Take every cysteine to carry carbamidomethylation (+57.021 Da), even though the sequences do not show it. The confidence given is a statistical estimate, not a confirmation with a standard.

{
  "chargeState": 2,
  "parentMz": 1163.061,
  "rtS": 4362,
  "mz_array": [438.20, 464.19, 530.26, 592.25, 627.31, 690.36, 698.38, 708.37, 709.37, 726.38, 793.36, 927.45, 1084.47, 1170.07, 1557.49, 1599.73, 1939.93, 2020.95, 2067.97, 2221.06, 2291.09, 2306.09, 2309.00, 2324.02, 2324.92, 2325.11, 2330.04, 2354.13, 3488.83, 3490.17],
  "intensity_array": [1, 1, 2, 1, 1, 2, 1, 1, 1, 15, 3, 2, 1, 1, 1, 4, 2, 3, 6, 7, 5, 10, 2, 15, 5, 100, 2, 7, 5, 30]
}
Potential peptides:
  ASVQSGPVPATFVEYTVQECR	0.90
Modifications: only the fixed ones; Theoretical neutral mass: 2324.1107 Da; Matched intensity: 57%; Backbone bonds with an ion: 8 of 20; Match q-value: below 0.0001; Source protein: Si:ch211-262h13.5 (si:ch211-262h13.5, A0A8K9WYB1); Neutral mass: 2324.107 Da; Stretches of unproven order: A1-V3, S5-G6, P9-V13, E14-V17, E19-R21
Fragment assignments:
464.19 → y3
530.26 → b6
592.25 → y4
627.31 → b7
698.38 → a8
708.37 → b8-H2O
726.38 → b8
1084.47 → y8
1599.73 → y13
1939.93 → y17
2067.97 → y18
2325.11 → p

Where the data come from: Cleavage enzyme: trypsin. The instrument was timsTOF Pro.